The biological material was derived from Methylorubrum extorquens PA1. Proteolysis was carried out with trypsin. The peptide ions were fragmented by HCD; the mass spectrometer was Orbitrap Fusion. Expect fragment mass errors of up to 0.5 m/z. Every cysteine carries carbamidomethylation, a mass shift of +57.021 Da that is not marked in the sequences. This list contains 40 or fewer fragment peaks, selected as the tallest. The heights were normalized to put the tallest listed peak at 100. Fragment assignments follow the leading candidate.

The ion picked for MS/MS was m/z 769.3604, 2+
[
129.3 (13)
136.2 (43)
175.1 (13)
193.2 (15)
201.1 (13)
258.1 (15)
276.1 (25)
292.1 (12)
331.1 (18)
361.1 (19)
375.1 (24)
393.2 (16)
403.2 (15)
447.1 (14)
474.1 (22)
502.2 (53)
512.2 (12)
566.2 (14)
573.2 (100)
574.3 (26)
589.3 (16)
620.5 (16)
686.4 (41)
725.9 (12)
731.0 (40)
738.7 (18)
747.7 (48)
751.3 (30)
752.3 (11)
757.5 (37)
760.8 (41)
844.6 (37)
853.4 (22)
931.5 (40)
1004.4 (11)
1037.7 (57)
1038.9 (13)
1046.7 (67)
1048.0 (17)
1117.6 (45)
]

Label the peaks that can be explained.
y1+ +R	175.1
y3+ +SV	361.1
y5+ +PD	573.2
y6+ +L	686.4
y7+ +A	757.5
y8+ +S	844.6
y9+ +S	931.5
y10+ +D	1046.7
y11+ +A	1117.6
b2+ +EA	201.1
b3+ +G	258.1
b4-H2O+	403.2
b5-H2O+	474.1
b6-H2O+	589.3
a4+	393.2
p-H2O++	760.8
imm(Y)	136.2
y5+ iso1	574.3

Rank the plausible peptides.
* EAGYADSSALPDSVR (confidence 0.99)

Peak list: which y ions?
y1, y3, y5, y6, y7, y8, y9, y10 and y11.

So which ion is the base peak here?
m/z 573.2, ion y5+, the last 5 residues (PDSVR), charge 1+.

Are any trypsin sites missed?
None present.